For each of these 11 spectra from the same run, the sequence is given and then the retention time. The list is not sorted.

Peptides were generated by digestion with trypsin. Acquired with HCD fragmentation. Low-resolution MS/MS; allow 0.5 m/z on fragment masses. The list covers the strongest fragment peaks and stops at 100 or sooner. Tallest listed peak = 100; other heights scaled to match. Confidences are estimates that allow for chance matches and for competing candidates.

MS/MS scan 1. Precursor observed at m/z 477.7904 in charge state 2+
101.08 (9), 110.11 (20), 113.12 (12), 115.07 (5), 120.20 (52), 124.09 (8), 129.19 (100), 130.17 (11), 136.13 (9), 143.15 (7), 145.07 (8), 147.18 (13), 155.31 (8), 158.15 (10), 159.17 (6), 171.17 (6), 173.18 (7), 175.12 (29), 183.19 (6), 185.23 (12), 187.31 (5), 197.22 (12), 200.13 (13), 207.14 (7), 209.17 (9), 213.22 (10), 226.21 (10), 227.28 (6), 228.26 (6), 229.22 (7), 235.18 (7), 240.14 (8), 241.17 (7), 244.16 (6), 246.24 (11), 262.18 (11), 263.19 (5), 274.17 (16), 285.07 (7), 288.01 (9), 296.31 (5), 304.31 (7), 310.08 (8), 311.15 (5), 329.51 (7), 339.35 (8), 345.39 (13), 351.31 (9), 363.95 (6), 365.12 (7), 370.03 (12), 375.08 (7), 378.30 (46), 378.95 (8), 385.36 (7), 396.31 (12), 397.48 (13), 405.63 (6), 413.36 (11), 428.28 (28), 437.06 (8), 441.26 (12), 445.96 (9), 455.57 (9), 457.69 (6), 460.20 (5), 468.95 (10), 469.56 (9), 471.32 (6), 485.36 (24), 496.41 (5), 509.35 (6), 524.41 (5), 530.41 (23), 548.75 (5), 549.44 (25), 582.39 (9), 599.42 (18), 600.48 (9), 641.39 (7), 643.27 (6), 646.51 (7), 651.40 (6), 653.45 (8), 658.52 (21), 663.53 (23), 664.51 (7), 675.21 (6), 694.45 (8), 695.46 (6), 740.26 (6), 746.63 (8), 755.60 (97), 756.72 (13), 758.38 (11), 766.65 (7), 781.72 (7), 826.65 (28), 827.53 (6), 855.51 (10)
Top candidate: KAPQLIER
Assignment confidence: 0.95
Other possibilities: n/a
Peak annotations:
101.08: a1
158.15: y1-NH3
175.12: y1
183.19: b2-NH3
200.13: b2
304.31: y2
378.30: y6(2+)
468.95: p-H2O(2+)
530.41: y4
651.40: b6
658.52: y5
755.60: y6
756.72: y6 isotope
826.65: y7
827.53: y7 isotope
tR = 25.3 min

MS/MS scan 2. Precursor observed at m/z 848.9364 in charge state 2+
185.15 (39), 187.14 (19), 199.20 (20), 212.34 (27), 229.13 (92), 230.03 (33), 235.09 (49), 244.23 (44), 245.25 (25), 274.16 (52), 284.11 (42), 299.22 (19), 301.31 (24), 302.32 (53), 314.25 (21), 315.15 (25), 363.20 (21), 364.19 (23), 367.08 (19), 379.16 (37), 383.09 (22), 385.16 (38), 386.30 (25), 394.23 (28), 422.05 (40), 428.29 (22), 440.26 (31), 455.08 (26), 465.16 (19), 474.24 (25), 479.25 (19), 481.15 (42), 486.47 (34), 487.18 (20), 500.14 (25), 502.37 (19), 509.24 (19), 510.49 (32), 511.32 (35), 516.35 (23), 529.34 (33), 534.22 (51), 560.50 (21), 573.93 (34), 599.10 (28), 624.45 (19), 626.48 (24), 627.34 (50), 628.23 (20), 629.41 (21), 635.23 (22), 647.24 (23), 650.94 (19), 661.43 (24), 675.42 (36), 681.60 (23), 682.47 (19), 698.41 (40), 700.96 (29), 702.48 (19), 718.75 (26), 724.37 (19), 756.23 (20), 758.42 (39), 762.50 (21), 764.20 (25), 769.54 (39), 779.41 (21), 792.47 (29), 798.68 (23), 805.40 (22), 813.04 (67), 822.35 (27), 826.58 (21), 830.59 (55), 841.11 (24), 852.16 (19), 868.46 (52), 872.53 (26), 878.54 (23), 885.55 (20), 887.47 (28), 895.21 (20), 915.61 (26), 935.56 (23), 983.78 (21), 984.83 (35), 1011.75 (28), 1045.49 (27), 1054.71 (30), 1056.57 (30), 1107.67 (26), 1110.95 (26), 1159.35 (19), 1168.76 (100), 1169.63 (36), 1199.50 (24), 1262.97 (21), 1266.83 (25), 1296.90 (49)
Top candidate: DWVQNADVAALEPLR
Assignment confidence: 0.99
Other possibilities: n/a
Peak annotations:
274.16: a2
284.11: b2-H2O
302.32: b2
383.09: b3-H2O
385.16: y3
511.32: b4-H2O
529.34: b4
627.34: y5
628.23: y5 isotope
698.41: y6
769.54: y7
868.46: y8
983.78: y9
1054.71: y10
1168.76: y11
1169.63: y11 isotope
1296.90: y12
tR = 98.4 min

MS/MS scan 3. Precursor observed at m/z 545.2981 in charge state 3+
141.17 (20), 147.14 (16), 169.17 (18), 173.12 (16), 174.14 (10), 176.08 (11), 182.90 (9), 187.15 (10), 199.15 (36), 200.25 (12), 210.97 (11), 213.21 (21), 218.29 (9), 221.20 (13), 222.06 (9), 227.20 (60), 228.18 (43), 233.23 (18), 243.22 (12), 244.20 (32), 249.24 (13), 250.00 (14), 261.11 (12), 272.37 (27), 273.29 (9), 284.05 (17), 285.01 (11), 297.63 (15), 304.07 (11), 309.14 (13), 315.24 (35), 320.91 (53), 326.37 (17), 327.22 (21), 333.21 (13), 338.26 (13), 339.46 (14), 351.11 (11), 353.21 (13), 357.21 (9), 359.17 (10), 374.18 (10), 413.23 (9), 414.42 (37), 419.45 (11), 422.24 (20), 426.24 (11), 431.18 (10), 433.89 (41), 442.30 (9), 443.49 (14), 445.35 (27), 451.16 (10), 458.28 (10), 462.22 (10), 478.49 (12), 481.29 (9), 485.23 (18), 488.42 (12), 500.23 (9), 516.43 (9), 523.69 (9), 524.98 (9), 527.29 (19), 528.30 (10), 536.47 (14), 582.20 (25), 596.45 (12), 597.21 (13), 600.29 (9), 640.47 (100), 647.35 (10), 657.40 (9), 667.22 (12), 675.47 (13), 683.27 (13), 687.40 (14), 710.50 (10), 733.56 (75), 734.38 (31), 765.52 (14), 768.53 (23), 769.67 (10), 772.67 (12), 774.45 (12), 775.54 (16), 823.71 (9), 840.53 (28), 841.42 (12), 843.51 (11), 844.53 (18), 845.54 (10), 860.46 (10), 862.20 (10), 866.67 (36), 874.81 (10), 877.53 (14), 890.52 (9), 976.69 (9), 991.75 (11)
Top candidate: LKEAPGATPEPEVPAK
Assignment confidence: 0.99
Other possibilities: n/a
Peak annotations:
147.14: y1
218.29: y2
315.24: y3
320.91: y6(2+)
414.42: y4
433.89: y8(2+)
442.30: b4
596.45: b6
640.47: y6
768.53: b8
769.67: b8 isotope
866.67: y8
tR = 37.0 min

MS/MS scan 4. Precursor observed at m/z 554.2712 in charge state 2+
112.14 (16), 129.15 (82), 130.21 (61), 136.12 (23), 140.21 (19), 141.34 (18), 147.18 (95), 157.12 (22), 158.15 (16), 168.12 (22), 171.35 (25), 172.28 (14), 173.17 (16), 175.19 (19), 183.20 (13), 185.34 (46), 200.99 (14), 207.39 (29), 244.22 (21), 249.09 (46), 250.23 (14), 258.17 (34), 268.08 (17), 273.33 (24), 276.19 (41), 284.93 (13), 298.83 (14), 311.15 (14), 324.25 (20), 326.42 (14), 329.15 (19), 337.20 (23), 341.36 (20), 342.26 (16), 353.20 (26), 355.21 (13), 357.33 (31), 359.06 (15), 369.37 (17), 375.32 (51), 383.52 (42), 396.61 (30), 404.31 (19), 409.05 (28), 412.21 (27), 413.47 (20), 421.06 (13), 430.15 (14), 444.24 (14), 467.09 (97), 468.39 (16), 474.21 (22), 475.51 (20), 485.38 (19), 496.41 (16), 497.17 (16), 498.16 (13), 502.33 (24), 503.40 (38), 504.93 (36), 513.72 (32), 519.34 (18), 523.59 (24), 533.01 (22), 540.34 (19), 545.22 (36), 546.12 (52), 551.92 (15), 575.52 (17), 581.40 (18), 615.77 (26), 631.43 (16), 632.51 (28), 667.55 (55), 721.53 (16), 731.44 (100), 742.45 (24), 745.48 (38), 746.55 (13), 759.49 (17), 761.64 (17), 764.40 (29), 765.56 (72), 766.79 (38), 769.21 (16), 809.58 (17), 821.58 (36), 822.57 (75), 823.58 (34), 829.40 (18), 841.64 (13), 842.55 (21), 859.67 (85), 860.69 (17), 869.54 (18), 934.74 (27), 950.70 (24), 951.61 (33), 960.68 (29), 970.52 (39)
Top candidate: M(ox)TQDLQVEK
Assignment confidence: 0.99
Other possibilities: n/a
Peak annotations:
129.15: y1-H2O
147.18: y1
249.09: b2
276.19: y2
375.32: y3
474.21: b4-H2O
503.40: y4
545.22: p-H2O(2+)
731.44: y6
859.67: y7
860.69: y7 isotope
960.68: y8
tR = 25.8 min

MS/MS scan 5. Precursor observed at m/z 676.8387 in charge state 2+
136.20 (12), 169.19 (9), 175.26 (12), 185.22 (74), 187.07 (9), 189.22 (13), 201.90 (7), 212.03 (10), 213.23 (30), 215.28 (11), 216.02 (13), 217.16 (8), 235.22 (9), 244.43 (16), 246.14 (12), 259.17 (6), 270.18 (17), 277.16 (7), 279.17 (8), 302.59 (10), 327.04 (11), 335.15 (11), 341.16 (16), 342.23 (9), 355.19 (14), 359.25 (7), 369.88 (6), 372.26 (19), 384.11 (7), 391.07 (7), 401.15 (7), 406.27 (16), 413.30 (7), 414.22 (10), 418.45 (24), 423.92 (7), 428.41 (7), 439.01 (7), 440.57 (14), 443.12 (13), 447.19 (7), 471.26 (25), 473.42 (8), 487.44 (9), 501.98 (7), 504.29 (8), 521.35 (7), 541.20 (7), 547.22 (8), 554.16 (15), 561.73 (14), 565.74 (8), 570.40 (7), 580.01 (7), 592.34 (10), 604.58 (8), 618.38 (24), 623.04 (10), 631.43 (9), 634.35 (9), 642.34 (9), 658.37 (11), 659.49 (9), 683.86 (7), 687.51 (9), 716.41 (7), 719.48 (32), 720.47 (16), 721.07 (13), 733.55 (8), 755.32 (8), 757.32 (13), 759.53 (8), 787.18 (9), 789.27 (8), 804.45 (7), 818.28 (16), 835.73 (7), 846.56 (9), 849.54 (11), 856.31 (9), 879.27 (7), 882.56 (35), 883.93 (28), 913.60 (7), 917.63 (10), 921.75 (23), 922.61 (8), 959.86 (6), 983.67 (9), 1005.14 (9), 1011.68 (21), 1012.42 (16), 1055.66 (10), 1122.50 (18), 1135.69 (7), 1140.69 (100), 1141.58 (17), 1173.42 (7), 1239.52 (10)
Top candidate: IVEEYTAESGVR
Assignment confidence: 0.99
Other possibilities: n/a
Peak annotations:
136.20: immonium Y
175.26: y1
185.22: a2
213.23: b2
418.45: y4
471.26: b4
547.22: y5
618.38: y6
634.35: b5
719.48: y7
720.47: y7 isotope
882.56: y8
917.63: b8-H2O
1011.68: y9
1140.69: y10
1141.58: y10 isotope
1239.52: y11
tR = 44.6 min

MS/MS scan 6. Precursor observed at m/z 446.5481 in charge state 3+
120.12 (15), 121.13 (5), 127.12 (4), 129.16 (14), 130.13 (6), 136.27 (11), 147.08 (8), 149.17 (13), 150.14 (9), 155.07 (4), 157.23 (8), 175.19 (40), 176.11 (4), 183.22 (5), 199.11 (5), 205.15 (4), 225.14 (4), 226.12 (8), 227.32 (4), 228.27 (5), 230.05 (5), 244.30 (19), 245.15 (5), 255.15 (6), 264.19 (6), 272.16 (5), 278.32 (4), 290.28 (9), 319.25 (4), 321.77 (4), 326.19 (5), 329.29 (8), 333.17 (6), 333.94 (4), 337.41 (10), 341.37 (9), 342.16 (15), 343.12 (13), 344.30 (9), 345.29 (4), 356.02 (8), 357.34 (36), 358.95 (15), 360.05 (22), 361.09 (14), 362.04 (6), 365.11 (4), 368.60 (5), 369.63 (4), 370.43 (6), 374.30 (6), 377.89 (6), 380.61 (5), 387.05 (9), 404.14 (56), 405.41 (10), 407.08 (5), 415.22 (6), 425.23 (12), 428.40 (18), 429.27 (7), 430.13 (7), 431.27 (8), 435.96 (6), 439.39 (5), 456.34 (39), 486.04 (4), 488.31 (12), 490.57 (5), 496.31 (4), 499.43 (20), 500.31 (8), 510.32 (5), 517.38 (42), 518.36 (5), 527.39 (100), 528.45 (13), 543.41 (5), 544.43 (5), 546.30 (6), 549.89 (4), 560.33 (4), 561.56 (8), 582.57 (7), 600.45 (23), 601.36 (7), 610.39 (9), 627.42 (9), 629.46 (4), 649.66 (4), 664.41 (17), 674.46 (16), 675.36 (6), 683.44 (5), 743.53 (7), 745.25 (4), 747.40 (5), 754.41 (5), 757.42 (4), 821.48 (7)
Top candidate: RAEVAM(ox)M(ox)LNDR
Assignment confidence: 0.99
Other possibilities: n/a
Peak annotations:
129.16: a1
175.19: y1
228.27: b2
290.28: y2
357.34: b3
404.14: y3
456.34: b4
499.43: y4-H2O or a5
517.38: y4
518.36: y4 isotope
527.39: b5
528.45: b5 isotope
664.41: y5
674.46: b6
675.36: b6 isotope
821.48: b7
tR = 24.6 min

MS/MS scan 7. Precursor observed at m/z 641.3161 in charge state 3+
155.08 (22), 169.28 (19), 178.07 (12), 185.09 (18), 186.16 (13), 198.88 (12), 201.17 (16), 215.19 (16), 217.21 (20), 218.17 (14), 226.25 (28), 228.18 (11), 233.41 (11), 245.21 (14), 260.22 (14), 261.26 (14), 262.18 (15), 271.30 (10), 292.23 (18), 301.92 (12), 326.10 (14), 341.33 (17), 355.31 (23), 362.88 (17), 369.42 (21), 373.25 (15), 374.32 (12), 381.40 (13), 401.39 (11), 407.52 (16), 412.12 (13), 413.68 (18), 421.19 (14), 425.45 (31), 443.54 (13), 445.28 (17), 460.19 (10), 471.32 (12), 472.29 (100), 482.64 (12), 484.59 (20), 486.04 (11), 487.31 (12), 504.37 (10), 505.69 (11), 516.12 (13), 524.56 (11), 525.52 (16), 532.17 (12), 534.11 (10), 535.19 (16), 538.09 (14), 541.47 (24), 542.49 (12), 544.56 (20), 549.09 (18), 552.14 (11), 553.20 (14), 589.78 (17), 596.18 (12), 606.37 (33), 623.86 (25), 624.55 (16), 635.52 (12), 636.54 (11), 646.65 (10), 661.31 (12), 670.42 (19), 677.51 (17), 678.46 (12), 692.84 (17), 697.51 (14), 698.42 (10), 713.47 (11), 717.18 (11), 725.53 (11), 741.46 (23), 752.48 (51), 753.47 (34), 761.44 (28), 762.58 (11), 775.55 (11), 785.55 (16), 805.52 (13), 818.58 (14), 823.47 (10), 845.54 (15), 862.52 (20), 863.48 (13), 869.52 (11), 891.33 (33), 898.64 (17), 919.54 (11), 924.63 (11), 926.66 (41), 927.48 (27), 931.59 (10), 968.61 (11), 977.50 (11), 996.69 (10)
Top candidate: AAIERPNPFGQAGM(ox)QYR
Assignment confidence: 0.95
Other possibilities: n/a
Peak annotations:
271.30: b5(2+)
425.45: b8(2+)
541.47: b5
670.42: y5
741.46: y6
752.48: b7
869.52: y7
996.69: b9
tR = 54.5 min

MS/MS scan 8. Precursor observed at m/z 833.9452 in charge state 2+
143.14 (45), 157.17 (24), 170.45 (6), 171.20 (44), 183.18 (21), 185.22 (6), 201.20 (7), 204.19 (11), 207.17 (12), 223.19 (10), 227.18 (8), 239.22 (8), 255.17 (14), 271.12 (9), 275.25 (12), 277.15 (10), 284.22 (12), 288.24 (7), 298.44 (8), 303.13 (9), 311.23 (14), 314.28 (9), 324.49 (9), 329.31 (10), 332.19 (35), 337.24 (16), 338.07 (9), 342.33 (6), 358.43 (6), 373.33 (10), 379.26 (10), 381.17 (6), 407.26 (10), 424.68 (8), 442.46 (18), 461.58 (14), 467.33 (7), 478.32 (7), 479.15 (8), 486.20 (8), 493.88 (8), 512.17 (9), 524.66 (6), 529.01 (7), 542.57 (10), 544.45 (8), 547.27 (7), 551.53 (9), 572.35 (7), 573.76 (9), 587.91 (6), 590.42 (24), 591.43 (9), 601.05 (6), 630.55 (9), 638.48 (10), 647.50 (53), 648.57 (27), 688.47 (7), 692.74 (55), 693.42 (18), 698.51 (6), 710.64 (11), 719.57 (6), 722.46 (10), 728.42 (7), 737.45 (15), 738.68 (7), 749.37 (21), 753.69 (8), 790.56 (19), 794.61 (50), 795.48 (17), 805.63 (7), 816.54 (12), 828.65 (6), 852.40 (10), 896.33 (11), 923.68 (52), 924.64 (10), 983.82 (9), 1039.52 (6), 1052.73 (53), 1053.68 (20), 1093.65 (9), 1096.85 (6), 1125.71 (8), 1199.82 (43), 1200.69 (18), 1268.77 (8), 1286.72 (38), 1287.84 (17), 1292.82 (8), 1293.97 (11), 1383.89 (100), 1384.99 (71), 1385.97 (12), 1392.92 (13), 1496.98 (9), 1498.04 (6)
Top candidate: AVLPSFEEFPYVIR
Assignment confidence: 0.99
Other possibilities: n/a
Peak annotations:
143.14: a2
157.17: y1-H2O
171.20: b2
284.22: b3
288.24: y2
630.55: y5-NH3
647.50: y5
648.57: y5 isotope
692.74: y11(2+)
794.61: y6
795.48: y6 isotope
923.68: y7
924.64: y7 isotope
1052.73: y8
1053.68: y8 isotope
1199.82: y9
1200.69: y9 isotope
1268.77: y10-H2O
1286.72: y10
1287.84: y10 isotope
1383.89: y11
1384.99: y11 isotope
1496.98: y12
1498.04: y12 isotope
tR = 108.9 min

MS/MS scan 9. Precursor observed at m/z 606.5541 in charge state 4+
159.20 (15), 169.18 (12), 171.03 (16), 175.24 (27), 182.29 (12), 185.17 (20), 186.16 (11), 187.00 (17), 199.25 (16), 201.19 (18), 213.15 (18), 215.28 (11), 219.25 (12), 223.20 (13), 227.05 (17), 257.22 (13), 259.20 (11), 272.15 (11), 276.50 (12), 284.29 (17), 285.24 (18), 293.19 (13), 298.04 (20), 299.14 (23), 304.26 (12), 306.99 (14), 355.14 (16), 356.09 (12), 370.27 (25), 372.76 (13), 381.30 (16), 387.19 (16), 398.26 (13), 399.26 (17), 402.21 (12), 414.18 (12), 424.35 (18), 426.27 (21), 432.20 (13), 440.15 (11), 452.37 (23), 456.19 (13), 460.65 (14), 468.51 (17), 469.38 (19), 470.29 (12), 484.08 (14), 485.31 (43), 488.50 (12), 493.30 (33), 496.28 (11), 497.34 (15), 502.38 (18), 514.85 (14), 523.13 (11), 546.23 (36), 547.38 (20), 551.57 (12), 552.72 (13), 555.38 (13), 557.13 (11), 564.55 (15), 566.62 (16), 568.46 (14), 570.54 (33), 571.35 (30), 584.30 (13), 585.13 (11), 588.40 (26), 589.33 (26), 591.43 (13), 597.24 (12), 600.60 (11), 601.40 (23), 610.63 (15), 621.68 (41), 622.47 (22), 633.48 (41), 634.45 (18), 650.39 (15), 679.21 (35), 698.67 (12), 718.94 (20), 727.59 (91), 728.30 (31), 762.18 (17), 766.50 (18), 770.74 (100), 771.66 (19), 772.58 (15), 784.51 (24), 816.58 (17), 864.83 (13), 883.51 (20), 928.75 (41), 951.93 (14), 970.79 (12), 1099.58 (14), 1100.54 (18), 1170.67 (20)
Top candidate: AVLNAVESVSPDAAESLHSFSHR
Assignment confidence: 0.99
Other possibilities: n/a
Peak annotations:
175.24: y1
284.29: b3
381.30: y3-H2O or b4-NH3
398.26: b4
399.26: y3
452.37: b5-NH3
469.38: b5
485.31: y13(3+)
546.23: y4
568.46: b6
621.68: y11(2+)
633.48: y5
634.45: y5 isotope
679.21: y12(2+)
727.59: y13(2+) or b15(2+)
766.50: b8-H2O
784.51: b8
883.51: y7 or b9
928.75: y17(2+)
1099.58: y9
1170.67: y10
tR = 82.0 min

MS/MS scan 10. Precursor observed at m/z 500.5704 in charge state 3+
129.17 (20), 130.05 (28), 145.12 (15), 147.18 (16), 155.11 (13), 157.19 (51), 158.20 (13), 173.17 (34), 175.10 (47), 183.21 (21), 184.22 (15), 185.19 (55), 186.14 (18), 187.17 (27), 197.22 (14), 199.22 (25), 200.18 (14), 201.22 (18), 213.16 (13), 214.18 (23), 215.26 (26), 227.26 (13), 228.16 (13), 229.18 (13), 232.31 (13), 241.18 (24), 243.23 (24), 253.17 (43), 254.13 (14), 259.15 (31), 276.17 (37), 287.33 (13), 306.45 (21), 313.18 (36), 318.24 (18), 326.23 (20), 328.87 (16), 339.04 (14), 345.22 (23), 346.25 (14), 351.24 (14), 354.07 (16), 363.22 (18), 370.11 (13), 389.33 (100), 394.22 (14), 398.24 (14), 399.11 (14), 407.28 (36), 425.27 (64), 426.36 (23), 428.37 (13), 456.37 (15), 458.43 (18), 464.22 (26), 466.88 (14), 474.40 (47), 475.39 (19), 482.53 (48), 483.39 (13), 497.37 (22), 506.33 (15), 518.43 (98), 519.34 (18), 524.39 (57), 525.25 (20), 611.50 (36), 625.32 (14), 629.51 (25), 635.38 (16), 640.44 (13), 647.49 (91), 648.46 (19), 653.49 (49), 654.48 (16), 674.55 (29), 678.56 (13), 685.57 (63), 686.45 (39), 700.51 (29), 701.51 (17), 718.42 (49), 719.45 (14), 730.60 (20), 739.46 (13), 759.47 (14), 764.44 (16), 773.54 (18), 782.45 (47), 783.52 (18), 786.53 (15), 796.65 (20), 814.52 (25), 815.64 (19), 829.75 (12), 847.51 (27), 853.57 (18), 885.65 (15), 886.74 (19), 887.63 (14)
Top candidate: DHTAVEEAEEITR
Assignment confidence: 0.99
Other possibilities: n/a
Peak annotations:
157.19: y1-H2O
175.10: y1
253.17: b2
276.17: y2
326.23: a3
389.33: y3
407.28: b4-H2O
425.27: b4
426.36: b4 isotope
506.33: b5-H2O
518.43: y4
519.34: y4 isotope
524.39: b5
525.25: b5 isotope
647.49: y5
648.46: y5 isotope
653.49: b6
654.48: b6 isotope
718.42: y6
719.45: y6 isotope
782.45: b7
783.52: b7 isotope
847.51: y7
853.57: b8
tR = 54.8 min

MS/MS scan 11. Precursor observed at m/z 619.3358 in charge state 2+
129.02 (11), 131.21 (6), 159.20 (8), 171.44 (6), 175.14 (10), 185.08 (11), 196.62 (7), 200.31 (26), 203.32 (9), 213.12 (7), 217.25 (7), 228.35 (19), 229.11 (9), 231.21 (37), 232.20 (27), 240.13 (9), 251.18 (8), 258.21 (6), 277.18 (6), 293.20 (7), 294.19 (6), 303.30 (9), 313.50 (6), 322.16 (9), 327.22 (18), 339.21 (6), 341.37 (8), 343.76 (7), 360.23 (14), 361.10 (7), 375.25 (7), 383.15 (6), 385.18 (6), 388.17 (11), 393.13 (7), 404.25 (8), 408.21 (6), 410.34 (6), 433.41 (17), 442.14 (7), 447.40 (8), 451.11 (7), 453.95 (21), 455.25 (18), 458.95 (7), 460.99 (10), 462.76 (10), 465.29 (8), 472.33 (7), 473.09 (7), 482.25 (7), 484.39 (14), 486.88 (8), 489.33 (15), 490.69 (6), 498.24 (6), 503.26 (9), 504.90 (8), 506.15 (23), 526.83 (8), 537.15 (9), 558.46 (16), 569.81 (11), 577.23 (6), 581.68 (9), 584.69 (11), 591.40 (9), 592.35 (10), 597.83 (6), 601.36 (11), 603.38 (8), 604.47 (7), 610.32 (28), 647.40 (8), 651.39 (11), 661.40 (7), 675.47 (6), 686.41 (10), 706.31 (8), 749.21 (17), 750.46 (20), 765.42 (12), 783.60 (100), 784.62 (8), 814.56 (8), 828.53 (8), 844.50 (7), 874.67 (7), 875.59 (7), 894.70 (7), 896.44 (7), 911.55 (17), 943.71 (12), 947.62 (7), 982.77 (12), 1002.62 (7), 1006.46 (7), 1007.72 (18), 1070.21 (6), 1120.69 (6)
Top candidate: VGVAQPGAPAQSR
Assignment confidence: 0.99
Other possibilities: n/a
Peak annotations:
175.14: y1
228.35: a3
327.22: b4
455.25: b5
558.46: y5
591.40: b7-H2O
592.35: b7-NH3
610.32: p-H2O(2+)
686.41: y7
783.60: y8
784.62: y8 isotope
911.55: y9
982.77: y10
1120.69: y12-H2O
tR = 28.6 min